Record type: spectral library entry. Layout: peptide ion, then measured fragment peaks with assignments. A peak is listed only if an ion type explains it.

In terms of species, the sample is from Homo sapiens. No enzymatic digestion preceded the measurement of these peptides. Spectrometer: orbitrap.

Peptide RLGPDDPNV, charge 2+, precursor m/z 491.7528
70.066=55.9 [immonium P] / 72.082=47.9 [immonium V] / 86.097=25.7 [immonium L/I] / 88.040=4.6 [immonium D] / 112.088=2.5 [immonium R-NH3] / 118.087=11.1 [y1] / 184.109=1.9 [PN-CO internal] / 185.093=3.0 [PD-CO internal] / 212.103=15.4 [PN internal] / 213.087=10.4 [PD internal]
232.130=5.4 [y2] / 242.196=1.5 [a2] / 253.166=2.2 [b2-NH3] / 270.193=6.5 [b2] / 312.155=10.1 [y3-NH3] / 318.659=1.6 [b6-H2O(2+)] / 327.129=1.3 [DPN internal] / 327.215=8.0 [b3] / 328.115=2.6 [PDD internal] / 329.185=7.0 [y3]
376.192=3.0 [b7(2+)] / 385.136=2.9 [GPDD internal] / 522.268=2.8 [b5-NH3] / 539.295=24.4 [b5] / 636.309=7.7 [b6-H2O] / 637.292=4.6 [b6-NH3] / 654.324=100.0 [b6] / 751.371=6.2 [b7] / 865.417=5.1 [b8]
Est. probability: 99%

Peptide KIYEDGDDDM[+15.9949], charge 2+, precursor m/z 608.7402
84.080=71.6 [immonium K-NH3] / 88.040=10.6 [immonium D] / 101.108=5.2 [a1] / 102.056=6.4 [immonium E] / 136.076=18.5 [immonium Y] / 166.054=100.0 [y1] / 214.192=5.9 [a2] / 217.083=17.5 [y2-CH4SO] / 224.177=6.5 [b2-H2O] / 225.161=3.6 [b2-NH3]
242.187=12.9 [b2] / 263.070=13.6 [y2-H2O] / 281.081=33.6 [y2] / 288.083=5.4 [DGD internal] / 332.110=5.6 [y3-CH4SO] / 346.087=4.0 [DDD internal] / 377.255=9.9 [a3] / 378.098=6.7 [y3-H2O] / 387.241=10.5 [b3-H2O] / 388.224=3.9 [b3-NH3]
396.109=7.0 [y3] / 403.110=9.5 [DGDD internal] / 405.250=18.4 [b3] / 408.141=9.2 [YED internal] / 465.163=2.6 [YEDG internal] / 506.298=7.3 [a4] / 516.276=3.1 [b4-H2O] / 534.296=13.3 [b4] / 568.157=3.6 [y5] / 576.738=9.4 [p-CH4SO(2+)]
649.319=16.5 [b5] / 706.341=6.0 [b6] / 821.370=18.0 [b7] / 911.296=7.0 [y8-CH4SO] / 918.385=5.6 [b8-H2O] / 936.404=25.8 [b8] / 1033.415=12.6 [b9-H2O] / 1051.422=41.2 [b9]
Est. probability: 99%